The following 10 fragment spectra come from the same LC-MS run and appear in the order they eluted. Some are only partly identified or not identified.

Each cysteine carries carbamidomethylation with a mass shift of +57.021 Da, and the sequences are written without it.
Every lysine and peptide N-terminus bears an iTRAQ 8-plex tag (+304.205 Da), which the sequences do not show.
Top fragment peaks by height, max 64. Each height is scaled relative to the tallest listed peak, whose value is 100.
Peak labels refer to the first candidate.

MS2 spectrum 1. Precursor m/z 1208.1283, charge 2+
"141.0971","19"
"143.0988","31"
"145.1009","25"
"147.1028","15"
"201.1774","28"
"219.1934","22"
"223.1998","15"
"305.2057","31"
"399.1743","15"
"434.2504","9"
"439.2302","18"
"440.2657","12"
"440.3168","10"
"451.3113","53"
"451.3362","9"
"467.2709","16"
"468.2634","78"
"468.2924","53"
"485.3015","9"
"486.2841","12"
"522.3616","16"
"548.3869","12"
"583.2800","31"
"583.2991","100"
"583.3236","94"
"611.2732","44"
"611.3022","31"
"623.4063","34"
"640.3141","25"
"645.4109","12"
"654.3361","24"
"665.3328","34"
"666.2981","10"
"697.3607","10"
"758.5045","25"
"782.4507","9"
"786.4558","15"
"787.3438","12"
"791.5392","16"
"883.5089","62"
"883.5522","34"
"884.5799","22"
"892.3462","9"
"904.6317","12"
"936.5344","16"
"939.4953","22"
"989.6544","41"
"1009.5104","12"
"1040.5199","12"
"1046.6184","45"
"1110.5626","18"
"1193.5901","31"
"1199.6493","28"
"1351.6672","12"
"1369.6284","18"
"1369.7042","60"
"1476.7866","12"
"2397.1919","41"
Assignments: y1 = 451.3113; y2 = 522.3616; y3 = 623.4063; y4 = 786.4558; y5 = 883.5089; b1 = 468.2634; b2 = 583.2991; b3 = 640.3141; b7 = 1040.5199; b10 = 1369.6284
Best match: YN[Deamidated]GGLETEEAYPYTAK (prob. 99%)
Modifications: deamidation on N2
Protein: Cysteine proteinase (Ahy_A01g001703, A0A445EPK8)
Protein's organism: Arachis hypogaea

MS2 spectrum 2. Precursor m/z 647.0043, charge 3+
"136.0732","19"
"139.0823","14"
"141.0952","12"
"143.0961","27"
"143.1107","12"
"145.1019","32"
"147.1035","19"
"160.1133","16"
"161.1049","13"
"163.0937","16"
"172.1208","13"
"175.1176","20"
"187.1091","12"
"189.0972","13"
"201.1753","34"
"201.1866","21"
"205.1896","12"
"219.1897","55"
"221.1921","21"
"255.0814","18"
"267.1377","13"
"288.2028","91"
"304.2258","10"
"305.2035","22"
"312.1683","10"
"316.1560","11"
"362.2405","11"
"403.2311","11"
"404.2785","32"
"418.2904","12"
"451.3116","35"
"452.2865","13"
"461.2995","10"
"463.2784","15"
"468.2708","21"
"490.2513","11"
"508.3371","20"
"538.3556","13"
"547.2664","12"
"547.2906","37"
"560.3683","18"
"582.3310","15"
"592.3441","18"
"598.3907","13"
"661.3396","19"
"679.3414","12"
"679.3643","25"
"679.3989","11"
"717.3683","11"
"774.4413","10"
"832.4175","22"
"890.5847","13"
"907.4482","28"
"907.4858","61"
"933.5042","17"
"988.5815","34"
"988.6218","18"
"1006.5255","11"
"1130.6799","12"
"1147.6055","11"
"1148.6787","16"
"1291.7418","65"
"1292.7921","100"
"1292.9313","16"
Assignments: y1 = 175.1176; y2 = 288.2028; y3 = 403.2311; y5 = 547.2906; y8 = 832.4175; b1 = 362.2405; b2 = 463.2784; b4 = 679.3643; b7 = 1006.5255; b4-H2O = 661.3396; b5-H2O = 774.4413
Best match: GTESIDVTDAVGSN[Deamidated]IR (prob. 99%)
Modifications: deamidation on N14

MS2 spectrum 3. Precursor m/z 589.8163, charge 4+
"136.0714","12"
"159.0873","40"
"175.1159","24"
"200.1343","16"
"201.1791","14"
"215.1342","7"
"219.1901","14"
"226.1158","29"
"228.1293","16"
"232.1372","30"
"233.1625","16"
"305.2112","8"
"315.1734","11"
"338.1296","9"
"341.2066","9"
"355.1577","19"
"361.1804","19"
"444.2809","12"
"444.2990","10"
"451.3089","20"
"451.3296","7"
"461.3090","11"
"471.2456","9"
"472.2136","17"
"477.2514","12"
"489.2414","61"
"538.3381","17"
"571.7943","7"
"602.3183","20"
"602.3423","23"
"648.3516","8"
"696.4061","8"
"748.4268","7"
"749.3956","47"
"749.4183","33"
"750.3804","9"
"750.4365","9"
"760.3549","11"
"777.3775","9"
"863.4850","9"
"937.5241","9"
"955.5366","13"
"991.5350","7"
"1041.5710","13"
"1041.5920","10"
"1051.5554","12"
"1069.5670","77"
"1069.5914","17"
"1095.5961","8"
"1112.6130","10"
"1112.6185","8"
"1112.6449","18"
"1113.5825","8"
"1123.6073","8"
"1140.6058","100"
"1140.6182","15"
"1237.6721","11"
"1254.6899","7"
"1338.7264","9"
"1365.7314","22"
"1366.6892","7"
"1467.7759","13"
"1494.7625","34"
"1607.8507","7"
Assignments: y1 = 175.1159; y2 = 232.1372; y3 = 361.1804; y4 = 489.2414; y5 = 602.3183; y6 = 749.3956; y8 = 991.5350; b1 = 461.3090; b5 = 955.5366; b6 = 1069.5670; b7 = 1140.6058; b8 = 1237.6721; b9 = 1365.7314; b10 = 1494.7625; b11 = 1607.8507; y4-NH3 = 472.2136; b5-H2O = 937.5241; b6-H2O = 1051.5554; a6 = 1041.5710; a7 = 1112.6130; int. PQE = 355.1577; cleaved tag = 305.2112
Best match: RPFYSNAPQEIFIQQ[Deamidated]GR (prob. 95%)
Modifications: deamidation on Q15

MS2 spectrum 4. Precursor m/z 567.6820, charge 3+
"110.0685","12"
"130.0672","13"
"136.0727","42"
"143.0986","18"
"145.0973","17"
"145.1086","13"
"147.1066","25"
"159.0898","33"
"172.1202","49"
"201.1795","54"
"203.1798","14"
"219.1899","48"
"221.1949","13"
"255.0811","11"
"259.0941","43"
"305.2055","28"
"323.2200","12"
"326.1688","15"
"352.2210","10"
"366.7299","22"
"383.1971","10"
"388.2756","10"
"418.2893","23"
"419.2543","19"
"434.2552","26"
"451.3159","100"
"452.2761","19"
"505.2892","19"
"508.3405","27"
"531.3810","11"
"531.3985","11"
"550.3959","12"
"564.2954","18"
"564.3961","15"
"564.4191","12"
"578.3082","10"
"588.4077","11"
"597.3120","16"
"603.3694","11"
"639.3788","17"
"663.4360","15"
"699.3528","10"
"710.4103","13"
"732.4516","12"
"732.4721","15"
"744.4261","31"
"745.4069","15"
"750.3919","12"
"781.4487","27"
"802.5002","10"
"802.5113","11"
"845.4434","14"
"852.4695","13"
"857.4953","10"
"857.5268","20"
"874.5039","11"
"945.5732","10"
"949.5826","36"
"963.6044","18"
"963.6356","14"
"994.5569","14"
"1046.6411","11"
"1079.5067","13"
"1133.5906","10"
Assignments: y1 = 451.3159; y2 = 564.3961; b1 = 434.2552; b2 = 597.3120; b3 = 710.4103; b4 = 781.4487; b5 = 852.4695; b7 = 994.5569
Best match: EYIAAAAAAIK selected as M+1 (prob. 99%)
Modifications: only the fixed ones
Protein: Beta-glucosidase (Ahy_B08g090291, A0A444XZY0)
Protein's organism: Arachis hypogaea

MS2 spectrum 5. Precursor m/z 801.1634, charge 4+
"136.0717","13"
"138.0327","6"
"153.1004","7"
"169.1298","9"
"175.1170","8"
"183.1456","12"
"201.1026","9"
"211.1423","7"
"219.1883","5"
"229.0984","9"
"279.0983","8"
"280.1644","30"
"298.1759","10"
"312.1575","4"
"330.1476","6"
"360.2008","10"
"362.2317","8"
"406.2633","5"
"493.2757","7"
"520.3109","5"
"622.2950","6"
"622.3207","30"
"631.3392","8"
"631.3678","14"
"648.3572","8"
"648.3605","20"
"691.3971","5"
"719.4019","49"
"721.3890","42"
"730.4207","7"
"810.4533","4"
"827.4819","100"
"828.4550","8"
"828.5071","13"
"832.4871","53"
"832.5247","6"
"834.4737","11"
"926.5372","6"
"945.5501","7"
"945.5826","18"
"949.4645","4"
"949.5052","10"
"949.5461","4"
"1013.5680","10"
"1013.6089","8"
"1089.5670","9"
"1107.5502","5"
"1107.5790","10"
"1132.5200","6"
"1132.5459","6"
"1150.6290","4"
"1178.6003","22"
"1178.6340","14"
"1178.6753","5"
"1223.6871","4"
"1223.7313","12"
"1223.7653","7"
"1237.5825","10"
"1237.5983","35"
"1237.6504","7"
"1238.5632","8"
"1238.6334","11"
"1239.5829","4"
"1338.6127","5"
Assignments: y1 = 175.1170; b1 = 406.2633; b2 = 520.3109; b3 = 648.3605; b4 = 719.4019; b5 = 832.4871; b6 = 945.5826; b3-NH3 = 631.3392
Best match: TNQALIIGIYDELMTP[Oxidation]GQCNMIVER selected as M+2 (prob. 30%); else TNQALIIGIYDELMTPGQCNM[Oxidation]IVER selected as M+2 (prob. 25%); else TNQALIIGIYDELM[Oxidation]TPGQCNMIVER selected as M+2 (prob. 15%); else anything else (prob. 30%)
The site of the modification is ambiguous.

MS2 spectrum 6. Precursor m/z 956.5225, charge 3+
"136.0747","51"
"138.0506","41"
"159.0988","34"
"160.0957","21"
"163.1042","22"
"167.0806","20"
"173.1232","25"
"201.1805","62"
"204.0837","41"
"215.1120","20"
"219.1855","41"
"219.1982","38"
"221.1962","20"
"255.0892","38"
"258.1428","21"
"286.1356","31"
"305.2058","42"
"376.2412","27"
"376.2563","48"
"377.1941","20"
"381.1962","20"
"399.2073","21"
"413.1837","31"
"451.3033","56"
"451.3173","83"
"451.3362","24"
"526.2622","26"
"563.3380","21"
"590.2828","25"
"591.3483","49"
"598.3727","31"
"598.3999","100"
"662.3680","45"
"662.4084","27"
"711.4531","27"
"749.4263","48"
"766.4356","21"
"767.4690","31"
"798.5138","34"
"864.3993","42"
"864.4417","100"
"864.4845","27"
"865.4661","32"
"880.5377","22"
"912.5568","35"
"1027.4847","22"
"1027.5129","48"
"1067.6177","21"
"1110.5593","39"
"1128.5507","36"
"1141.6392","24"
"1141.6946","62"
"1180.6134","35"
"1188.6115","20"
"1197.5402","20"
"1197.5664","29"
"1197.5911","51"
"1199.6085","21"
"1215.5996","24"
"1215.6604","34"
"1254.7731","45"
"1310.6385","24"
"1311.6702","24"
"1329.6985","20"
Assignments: y1 = 451.3173; y2 = 598.3999; y4 = 798.5138; y5 = 912.5568; y8 = 1141.6392; y9 = 1254.7731; b1 = 376.2563; b3 = 591.3483; b4 = 662.3680; b5 = 749.4263; b6 = 864.4417; b7 = 1027.5129; b8 = 1128.5507; b9 = 1215.5996; y7-NH3 = 1067.6177; b8-H2O = 1110.5593; b9-H2O = 1197.5664; b10-H2O = 1310.6385; b10-NH3 = 1311.6702; a3 = 563.3380; Y immonium = 136.0747
Best match: ASQASDYTSIN[Deamidated]GILGTANSIFK (prob. 55%); else ASQASDYTSINGILGTANSIFK selected as M+1 (prob. 35%)
Deamidation and a 13C precursor both add about 1 Da.

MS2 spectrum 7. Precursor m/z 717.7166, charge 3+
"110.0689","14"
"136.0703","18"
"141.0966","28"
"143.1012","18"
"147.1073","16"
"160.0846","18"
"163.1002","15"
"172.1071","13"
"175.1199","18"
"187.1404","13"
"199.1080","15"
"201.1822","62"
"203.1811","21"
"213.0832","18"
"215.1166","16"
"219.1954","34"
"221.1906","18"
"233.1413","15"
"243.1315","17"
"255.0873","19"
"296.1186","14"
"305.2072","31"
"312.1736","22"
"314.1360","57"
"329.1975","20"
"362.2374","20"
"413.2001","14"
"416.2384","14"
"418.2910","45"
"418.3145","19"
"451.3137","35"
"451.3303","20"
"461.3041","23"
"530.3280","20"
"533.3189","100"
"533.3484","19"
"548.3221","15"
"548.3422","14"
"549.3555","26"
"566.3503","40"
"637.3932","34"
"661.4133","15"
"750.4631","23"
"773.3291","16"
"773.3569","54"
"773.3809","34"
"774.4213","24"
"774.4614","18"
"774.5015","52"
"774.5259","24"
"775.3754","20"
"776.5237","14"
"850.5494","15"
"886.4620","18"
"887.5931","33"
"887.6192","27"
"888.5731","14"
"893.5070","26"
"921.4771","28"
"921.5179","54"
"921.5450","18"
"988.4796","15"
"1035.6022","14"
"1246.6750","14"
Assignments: y1 = 175.1199; y3 = 329.1975; y8 = 773.3569; b1 = 418.2910; b2 = 533.3189; b5 = 774.4213; y2-NH3 = 215.1166; b9-H2O = 1246.6750
Best match: IDPSGFLETLGGNESPGR selected as M+1 (prob. 30%); else anything else (prob. 70%)

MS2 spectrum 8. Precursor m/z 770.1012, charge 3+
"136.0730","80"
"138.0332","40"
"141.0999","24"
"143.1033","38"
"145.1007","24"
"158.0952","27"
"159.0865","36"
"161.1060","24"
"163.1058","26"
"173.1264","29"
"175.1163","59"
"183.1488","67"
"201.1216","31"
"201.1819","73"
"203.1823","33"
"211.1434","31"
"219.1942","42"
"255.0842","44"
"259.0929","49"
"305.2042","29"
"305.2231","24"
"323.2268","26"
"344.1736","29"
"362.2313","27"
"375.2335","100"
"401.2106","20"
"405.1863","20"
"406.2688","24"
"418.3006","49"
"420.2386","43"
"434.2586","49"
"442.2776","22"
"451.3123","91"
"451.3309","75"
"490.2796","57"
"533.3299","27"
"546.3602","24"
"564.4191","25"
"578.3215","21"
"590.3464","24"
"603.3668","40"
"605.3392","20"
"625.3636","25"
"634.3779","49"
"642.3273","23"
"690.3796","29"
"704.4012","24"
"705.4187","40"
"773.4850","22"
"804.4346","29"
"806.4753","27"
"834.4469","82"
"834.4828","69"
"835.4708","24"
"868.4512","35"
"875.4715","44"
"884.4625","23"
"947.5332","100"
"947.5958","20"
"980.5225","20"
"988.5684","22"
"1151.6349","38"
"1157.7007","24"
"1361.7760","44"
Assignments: y1 = 175.1163; y3 = 375.2335; y6 = 690.3796; y7 = 804.4346; y8 = 875.4715; y9 = 988.5684; y10 = 1151.6349; y12 = 1361.7760; b1 = 434.2586; b2 = 533.3299; b3 = 634.3779; b4 = 705.4187; b5 = 834.4469; b6 = 947.5332; b8 = 1157.7007; y1-NH3 = 158.0952; a1 = 406.2688; Y immonium = 136.0730
Best match: EVTAELPIYLANSLN[Deamidated]SLR (prob. 95%)
Modifications: deamidation on N15
Protein: threonine synthase (Ahy_B08g094345, A0A444Y8N8)
Protein's organism: Arachis hypogaea

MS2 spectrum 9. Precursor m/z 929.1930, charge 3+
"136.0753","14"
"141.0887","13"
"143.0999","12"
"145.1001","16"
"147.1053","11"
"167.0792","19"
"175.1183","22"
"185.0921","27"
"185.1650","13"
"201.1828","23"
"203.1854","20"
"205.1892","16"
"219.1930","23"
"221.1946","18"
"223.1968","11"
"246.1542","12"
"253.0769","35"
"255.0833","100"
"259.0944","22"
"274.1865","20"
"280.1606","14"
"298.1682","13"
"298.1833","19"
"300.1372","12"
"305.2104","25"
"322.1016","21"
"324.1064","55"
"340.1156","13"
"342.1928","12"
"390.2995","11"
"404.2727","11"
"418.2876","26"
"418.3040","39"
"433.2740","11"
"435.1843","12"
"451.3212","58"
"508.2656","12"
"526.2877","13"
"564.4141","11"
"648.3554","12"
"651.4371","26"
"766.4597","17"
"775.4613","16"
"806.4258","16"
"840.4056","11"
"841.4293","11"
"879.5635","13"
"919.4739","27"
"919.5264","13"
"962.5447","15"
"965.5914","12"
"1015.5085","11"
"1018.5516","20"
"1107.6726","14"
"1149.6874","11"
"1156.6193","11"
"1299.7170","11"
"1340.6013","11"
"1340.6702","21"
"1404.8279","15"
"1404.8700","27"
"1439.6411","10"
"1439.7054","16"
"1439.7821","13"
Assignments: y1 = 175.1183; y2 = 274.1865; y8 = 1015.5085; b1 = 433.2740; b6 = 919.4739; b7 = 1018.5516; cleaved tag = 305.2104
Best match: QVNASDVIILEGILVFHDQDVR selected as M+1 (prob. 35%); else LLAFGNFAGRAGMIDFLRGLGQR selected as M+1 (prob. 10%); else anything else (prob. 55%)
Another sequence also explains some of the peaks.

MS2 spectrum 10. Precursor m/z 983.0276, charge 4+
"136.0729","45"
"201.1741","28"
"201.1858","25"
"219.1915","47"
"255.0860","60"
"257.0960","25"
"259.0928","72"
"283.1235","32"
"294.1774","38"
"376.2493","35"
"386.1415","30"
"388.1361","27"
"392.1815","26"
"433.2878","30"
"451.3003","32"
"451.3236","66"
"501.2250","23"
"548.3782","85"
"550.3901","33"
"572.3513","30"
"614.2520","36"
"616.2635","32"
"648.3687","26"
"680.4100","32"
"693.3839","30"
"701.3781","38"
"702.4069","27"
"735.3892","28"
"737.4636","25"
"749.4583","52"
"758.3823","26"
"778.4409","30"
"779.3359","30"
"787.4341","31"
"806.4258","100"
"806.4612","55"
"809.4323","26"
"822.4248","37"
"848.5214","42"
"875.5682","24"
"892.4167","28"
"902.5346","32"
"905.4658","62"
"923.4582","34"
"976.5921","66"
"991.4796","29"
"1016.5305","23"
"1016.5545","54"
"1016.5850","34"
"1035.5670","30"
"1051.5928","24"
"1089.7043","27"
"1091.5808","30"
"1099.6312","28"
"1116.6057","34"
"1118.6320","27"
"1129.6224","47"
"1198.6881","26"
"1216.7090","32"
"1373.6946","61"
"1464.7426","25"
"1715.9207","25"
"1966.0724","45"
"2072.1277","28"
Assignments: y5 = 572.3513; y9 = 1016.5305; y10 = 1129.6224; y13 = 1464.7426; b3 = 648.3687; b4 = 735.3892; b5 = 806.4258; b7 = 1016.5545; b13 = 1715.9207; y18-H2O 2+ = 991.4796; b9-H2O = 1198.6881; a5 = 778.4409; Y immonium = 136.0729
Best match: QSQSAPLTVEEQIITIYTGTN[Deamidated]GYLDSLEIGQVR (prob. 55%); else QSQSAPLTVEEQIITIYTGTNGYLDSLEIGQVR selected as M+1 (prob. 35%)
Deamidation and a 13C precursor both add about 1 Da.

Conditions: Sample organism: Arachis hypogaea. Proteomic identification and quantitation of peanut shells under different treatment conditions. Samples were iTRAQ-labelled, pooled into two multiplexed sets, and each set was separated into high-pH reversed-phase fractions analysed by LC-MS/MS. The sample: run type: fraction series; material: shell; extract: high-pH reversed-phase peptide fraction; itraq channels: mixed treatment conditions. Proteolysis: trypsin. Which instrument? TripleTOF 5600.